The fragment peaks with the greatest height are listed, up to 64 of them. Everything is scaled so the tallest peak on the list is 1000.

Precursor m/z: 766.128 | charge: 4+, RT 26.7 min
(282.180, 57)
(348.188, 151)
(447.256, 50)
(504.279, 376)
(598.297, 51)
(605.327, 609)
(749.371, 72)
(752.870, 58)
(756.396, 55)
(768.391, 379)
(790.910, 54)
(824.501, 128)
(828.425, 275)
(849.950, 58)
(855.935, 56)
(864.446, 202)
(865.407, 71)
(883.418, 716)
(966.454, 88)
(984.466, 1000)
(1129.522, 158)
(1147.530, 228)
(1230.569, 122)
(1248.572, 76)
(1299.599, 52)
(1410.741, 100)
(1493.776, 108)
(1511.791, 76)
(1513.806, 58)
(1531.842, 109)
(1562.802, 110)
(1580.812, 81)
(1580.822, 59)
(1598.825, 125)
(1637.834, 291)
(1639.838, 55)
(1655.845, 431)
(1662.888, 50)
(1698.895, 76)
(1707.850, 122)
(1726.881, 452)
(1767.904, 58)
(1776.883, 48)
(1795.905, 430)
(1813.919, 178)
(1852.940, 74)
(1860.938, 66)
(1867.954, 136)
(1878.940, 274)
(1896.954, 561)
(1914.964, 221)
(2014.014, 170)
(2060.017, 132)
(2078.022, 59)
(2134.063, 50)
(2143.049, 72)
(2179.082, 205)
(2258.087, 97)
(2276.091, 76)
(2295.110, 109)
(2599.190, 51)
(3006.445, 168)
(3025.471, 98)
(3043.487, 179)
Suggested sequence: VTVKPNGKPVM[Oxidation]ENTSGASTYTDYTGVNSK, 0.99
Modified residues: oxidation on M11; Chemical formula: C130H209N35O48S; Calculated monoisotopic mass: 3060.4710 Da; Share of listed intensity explained: 76%; Cleavages seen: 15 of 28; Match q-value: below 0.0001
Assigned peaks: 348.188 y3, 447.256 y4, 504.279 y5, 605.327 y6, 768.391 y7, 883.418 y8, 984.466 y9, 1147.530 y10, 1248.572 y11, 824.501 b8, 1410.741 b13, 1511.791 b14, 756.396 b14^2+, 1598.825 b15, 1655.845 b16, 828.425 b16^2+, 1726.881 b17, 1813.919 b18, 1914.964 b19, 2078.022 b20, 2179.082 b21, 865.407 y8-H2O, 966.454 y9-H2O, 1129.522 y10-H2O, 1230.569 y11-H2O, 282.180 b3-H2O, 1493.776 b14-H2O, 1580.812 b15-H2O, 790.910 b15-H2O^2+, 1637.834 b16-H2O, 1662.888 b17-CH4SO, 1795.905 b18-H2O, 1896.954 b19-H2O, 2060.017 b20-H2O, 2276.091 b22-H2O, 1299.599 b25-NH3^2+, 1698.895 a17

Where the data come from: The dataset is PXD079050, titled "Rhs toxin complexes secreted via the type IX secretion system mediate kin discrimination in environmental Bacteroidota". In terms of species, the sample is from Chryseobacterium nematophagum. Conditions of this sample: material: culture supernatant (secreted proteins); genotype: wild type; time: overnight culture; extract: TCA precipitation. Protease: trypsin. Run on timsTOF HT.